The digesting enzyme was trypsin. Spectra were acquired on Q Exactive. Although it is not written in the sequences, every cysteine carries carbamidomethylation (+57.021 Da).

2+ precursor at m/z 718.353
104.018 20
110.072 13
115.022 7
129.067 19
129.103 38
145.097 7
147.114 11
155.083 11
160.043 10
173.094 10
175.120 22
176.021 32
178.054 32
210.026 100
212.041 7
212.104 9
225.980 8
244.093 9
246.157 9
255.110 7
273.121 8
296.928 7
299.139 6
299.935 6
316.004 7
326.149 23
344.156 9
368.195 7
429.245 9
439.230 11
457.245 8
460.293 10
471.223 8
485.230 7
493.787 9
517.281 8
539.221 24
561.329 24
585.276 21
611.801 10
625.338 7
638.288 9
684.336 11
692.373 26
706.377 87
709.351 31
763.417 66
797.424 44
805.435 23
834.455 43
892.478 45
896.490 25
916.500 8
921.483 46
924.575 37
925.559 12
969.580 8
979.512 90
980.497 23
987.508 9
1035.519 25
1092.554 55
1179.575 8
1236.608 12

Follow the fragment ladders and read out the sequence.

The precursor is at m/z 718.353, its charge is 2+, and its neutral mass is 1434.691 Da.

We read the y series from the C-terminus, starting from water plus a proton (19.018):
y1 175.120: +156.102 = R
y2 246.157: +71.037 = A
y4 460.293: +214.136 = a gap, perhaps L/I + T
y5 561.329: +101.036 = T
y6 692.373: +131.044 = M
y7 763.417: +71.044 = A
y8 834.455: +71.038 = A
y9 921.483: +87.028 = S
y10 1035.519: +114.036 = N
y11 1092.554: +57.035 = G
y12 1179.575: +87.021 = S
y13 1236.608: +57.033 = G
Gap from the last y ion to MH+: 199.09 = a gap, perhaps A + Q

b ladder (N-terminus first), start = proton (1.007):
b 129.067: +128.060 = a gap, perhaps Q, or A + G
b 344.156: +215.089 = a gap, perhaps N + T, or Q + S

The complement of y 1236.608 lies 71.03 from b 129.067: A

From these steps alone: (128.060 Da)AGSGNSAAMT(214.136 Da)AR.

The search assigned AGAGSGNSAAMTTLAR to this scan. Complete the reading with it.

AG accounts for the 128.060 gap (calc. 128.059).
TL accounts for the 214.136 gap (calc. 214.132).
Whole peptide: calculated 1434.689 Da, measured 1434.691.

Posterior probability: 0.99
Marked peaks:
129.067 → b2
175.120 → y1
246.157 → y2
255.110 → internal NSA-H2O
273.121 → internal NSA
326.149 → b5-H2O
344.156 → b5
460.293 → y4
561.329 → y5
692.373 → y6
709.351 → prec-H2O^2+
763.417 → y7
834.455 → y8
921.483 → y9
1035.519 → y10
1092.554 → y11
1179.575 → y12
1236.608 → y13